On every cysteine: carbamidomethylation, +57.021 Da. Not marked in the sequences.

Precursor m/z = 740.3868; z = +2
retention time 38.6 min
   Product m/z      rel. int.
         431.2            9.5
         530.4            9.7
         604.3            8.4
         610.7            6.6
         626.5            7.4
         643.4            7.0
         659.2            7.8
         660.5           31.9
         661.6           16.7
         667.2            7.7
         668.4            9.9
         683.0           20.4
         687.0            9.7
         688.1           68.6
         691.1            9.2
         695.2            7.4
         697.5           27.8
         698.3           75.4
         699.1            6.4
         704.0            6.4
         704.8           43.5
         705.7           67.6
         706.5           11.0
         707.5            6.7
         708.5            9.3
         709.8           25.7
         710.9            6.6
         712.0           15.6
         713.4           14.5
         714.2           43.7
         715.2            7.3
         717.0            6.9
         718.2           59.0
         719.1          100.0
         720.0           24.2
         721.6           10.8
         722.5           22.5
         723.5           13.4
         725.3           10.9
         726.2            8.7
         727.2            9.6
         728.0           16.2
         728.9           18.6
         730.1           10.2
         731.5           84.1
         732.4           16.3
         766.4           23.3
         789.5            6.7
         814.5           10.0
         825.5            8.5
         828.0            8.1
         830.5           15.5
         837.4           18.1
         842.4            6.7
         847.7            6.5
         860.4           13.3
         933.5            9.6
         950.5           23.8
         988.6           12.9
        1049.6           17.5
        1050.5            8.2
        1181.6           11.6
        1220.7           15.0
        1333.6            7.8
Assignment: CVK(+43.01)VLAGQEYAAK, 0.75 / (+43.01)-CVKVLAGQEYAAK, 0.15
Localization is not certain.
From protein: Calcium/calmodulin-dependent protein kinase type II subunit alpha (Camk2a, P11798)
Observed mass: 1478.759 Da
Annotation, assuming the first:
| m/z | ion |
|---|---|
| 766.4 | y7 |
| 837.4 | y8 +A |
| 950.5 | y9 +L |
| 1049.6 | y10 +V |
| 1220.7 | y11 +K(+43.01) |
| 610.7 | y11++ |
| 660.5 | y12++ +V |
| 431.2 | b3 +CVK(+43.01) |
| 530.4 | b4 +V |
| 643.4 | b5 +L |
| 1333.6 | b12 |
| 933.5 | y9-NH3 |
| 626.5 | b5-NH3 |
| 731.5 | prec-H2O++ |
| 1050.5 | y10 isotope |

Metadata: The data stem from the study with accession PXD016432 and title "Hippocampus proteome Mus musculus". Organism: Mus musculus. Proteolysis was carried out with trypsin. For these measurements the instrument was Orbitrap Fusion ETD and fragmentation was done by CID. Fragment masses are of low resolution, good to about 0.5 m/z.